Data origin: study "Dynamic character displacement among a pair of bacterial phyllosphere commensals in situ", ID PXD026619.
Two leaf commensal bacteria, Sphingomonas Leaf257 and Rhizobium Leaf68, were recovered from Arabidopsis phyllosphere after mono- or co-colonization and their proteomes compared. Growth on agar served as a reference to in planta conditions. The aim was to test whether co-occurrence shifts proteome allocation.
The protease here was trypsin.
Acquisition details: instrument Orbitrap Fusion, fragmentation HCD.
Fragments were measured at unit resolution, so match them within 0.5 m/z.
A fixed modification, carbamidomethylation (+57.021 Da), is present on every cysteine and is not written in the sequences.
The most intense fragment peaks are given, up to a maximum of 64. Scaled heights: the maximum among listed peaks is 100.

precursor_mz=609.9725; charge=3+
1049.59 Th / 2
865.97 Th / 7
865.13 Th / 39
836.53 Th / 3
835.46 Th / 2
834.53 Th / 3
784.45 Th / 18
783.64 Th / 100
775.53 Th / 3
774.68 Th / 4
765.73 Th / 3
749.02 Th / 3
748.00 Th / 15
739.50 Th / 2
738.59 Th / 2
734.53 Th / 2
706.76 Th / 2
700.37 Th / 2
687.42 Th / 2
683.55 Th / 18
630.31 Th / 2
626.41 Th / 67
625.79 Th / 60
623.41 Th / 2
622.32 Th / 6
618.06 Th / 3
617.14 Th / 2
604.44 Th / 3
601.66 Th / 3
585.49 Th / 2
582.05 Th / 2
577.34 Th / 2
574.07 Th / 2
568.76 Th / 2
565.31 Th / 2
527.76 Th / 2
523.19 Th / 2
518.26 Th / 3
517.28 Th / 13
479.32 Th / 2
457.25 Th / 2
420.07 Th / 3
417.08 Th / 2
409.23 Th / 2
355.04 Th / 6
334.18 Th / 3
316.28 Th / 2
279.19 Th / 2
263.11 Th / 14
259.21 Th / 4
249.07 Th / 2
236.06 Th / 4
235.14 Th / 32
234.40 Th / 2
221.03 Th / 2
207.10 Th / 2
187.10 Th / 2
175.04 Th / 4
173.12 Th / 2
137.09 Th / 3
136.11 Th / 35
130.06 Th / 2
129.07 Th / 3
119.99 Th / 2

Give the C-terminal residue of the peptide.
R (arginine).

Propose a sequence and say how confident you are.
VYAEDPYRGFLPSTGR
Probability correct: 99%
Not ruled out: none close

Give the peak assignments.
136.11: Y immonium | 175.04: y1+ | 235.14: a2+ | 259.21: y5++ | 263.11: b2+ | 334.18: b3+ | 517.28: y5+ | 518.26: y5+ isotope | 577.34: y10++ | 625.79: y11++ | 683.55: y12++ | 748.00: y13++ | 783.64: y14++ | 834.53: y8+ | 835.46: y8+ isotope | 865.13: y15++

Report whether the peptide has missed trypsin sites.
1 found, after R8.

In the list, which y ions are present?
y1, y5, y8, y10, y11, y12, y13, y14 and y15.

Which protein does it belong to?
propionyl-CoA carboxylase (N4G62_03395, A0ABU5LMA7, Sphingomonas sanguinis), residues 343 to 358 (shared; other genes: 8).

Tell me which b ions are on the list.
b2 and b3.